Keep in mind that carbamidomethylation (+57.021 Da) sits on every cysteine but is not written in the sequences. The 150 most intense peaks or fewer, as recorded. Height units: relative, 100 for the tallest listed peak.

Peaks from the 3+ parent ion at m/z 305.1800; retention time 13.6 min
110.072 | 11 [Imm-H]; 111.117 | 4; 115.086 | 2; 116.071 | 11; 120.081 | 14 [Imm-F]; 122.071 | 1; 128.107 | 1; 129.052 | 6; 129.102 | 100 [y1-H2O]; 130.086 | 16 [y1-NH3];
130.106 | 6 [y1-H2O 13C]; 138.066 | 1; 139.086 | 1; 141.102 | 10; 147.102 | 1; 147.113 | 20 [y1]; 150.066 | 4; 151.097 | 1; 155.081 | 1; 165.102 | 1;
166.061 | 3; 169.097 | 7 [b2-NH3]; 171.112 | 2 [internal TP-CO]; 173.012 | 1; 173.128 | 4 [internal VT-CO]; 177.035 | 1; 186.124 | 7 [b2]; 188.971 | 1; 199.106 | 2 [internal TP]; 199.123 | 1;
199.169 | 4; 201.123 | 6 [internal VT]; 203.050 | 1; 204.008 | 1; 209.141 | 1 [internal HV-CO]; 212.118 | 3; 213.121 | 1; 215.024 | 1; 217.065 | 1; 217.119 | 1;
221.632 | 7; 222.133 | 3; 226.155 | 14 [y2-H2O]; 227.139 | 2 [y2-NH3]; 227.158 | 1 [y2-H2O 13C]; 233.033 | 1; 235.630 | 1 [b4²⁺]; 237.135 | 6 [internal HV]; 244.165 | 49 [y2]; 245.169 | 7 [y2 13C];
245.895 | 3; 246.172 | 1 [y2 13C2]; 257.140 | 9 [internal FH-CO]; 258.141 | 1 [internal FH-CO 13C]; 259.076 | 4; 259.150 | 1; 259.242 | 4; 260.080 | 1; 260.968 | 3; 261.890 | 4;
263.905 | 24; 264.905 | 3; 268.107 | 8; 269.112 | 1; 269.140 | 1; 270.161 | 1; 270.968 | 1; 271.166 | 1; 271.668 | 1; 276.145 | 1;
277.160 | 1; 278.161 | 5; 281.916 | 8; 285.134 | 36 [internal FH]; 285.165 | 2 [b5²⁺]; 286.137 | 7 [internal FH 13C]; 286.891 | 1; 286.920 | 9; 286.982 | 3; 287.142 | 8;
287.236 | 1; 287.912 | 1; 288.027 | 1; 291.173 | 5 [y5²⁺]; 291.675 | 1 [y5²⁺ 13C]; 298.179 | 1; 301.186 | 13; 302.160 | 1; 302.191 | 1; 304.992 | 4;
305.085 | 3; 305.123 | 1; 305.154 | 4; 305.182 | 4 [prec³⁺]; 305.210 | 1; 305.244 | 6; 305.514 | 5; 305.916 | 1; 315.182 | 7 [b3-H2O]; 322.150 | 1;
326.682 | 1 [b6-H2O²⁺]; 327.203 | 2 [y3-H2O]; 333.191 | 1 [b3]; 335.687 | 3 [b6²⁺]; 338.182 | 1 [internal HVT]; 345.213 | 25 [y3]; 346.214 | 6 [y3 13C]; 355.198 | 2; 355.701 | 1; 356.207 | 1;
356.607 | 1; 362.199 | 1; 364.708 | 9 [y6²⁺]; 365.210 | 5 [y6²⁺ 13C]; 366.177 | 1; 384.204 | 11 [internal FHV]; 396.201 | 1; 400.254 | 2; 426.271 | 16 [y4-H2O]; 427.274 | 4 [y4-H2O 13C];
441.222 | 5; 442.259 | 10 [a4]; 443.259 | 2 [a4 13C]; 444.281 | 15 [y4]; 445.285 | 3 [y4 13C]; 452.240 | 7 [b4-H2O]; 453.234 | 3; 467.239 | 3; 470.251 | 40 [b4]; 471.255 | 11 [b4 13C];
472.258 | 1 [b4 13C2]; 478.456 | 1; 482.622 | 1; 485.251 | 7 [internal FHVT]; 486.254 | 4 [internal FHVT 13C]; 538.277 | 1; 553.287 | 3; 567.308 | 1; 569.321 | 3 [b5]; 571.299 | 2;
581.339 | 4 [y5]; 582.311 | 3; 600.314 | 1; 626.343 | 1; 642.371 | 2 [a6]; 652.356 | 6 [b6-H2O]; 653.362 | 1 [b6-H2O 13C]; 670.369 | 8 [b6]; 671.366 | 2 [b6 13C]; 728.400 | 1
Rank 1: GKFHVTPK (confident, 99%)
Elemental formula: C43H68N12O10 | Theoretical neutral mass: 912.5181 Da | Precursor mass error: +0.0 ppm | Intensity explained: 69% | Source protein: FAD-dependent oxidoreductase domain-containing protein 2 (FOXRED2, Q8IWF2) | Location: 294-301 | Organism: Homo sapiens | Measured neutral mass: 912.518 Da

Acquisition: This one is from Homo sapiens. The protease used was trypsin. For these spectra the fragmentation method was HCD.